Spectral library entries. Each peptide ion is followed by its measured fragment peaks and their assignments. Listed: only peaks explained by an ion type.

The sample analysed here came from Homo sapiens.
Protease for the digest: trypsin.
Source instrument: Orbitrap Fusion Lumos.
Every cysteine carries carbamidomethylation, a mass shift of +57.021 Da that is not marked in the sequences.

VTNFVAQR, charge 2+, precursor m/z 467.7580
120.080 <420> immonium F
173.128 <428> a2
175.119 <590> y1
201.123 <655> b2
374.215 <489> y3
473.282 <437> y4
620.351 <454> y5
734.394 <1000> y6
835.443 <489> y7
Certainty: 0.99

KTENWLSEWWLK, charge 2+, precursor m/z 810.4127
147.113 <474> y1
159.091 <1000> immonium W
260.196 <495> y2
359.197 <347> b3
446.270 <495> y3
801.902 <418> precursor-NH3++
848.430 <492> y6
961.512 <614> y7
988.474 <407> b8
1174.558 <491> b9
1261.653 <346> y9
1390.684 <448> y10
Certainty: 0.99